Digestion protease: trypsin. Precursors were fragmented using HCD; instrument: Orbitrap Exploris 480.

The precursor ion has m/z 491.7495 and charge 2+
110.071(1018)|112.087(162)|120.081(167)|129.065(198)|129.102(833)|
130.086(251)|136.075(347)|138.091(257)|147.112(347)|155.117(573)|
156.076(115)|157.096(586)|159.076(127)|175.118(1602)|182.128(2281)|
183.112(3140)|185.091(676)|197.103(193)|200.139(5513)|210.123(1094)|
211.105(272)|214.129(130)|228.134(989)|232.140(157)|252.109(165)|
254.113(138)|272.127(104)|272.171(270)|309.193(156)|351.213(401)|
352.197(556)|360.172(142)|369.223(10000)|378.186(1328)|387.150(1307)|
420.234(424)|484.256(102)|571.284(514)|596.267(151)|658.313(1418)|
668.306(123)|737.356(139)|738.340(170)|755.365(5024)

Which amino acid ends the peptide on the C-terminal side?
R = arginine.

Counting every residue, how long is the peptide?
Number of residues: 9.

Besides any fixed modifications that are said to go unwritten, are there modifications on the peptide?
No, none to report.

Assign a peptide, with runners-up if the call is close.
QVPSSDPPR - almost certain, 99%

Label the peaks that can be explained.
y3 = 369.223 | a2 = 200.139 | y7 = 755.365 | y1 = 175.118 | y6 = 658.313 | y7²⁺ = 378.186 | int(PSSD) = 387.150 | b2-H2O = 210.123 | b2 = 228.134 | int(PS) = 185.091 | int(PS-CO) = 157.096 | y3-NH3 = 352.197 | y5 = 571.284 | y3-H2O = 351.213 | b2-NH3 = 211.105 | y2 = 272.171 | y7-NH3 = 738.340 | imm(R-NH3) = 112.087 | b6-H2O = 596.267 | y7-H2O = 737.356

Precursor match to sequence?
The error is -3.6 ppm relative to the theoretical m/z of 491.7513.

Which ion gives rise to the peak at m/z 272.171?
You are looking at y2 at m/z 272.171, which corresponds to the last 2 residues (PR), charge 1+.

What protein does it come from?
Melanoma-associated antigen B2 (MAGEB2, O15479), residues 262 to 270; number of other genes with the same peptide: 1.